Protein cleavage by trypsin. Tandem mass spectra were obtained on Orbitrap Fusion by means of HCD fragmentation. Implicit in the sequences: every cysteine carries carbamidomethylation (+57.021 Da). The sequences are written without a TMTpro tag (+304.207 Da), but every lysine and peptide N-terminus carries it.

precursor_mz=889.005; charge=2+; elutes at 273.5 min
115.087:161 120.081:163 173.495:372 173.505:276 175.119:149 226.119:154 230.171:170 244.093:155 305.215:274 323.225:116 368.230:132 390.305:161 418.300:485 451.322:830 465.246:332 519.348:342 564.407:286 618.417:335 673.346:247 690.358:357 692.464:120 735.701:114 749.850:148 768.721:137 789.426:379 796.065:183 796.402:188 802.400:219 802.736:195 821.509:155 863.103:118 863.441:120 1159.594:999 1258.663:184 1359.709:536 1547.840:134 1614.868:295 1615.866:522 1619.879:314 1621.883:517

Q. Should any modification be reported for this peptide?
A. Modifications to report: none.

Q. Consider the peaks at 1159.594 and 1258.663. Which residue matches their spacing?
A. Subtraction gives 99.069, which matches the residue mass of valine (V) (99.068).

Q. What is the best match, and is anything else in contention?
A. {"ITVPFLEQCPIR": 0.99}

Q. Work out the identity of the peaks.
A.
y1 175.119
y5 673.346
y9 1159.594
y10 1258.663
y11 1359.709
b1 418.300
b2 519.348
b3 618.417
y3-NH3 368.230
a1 390.305
immonium F 120.081
cleaved tag 305.215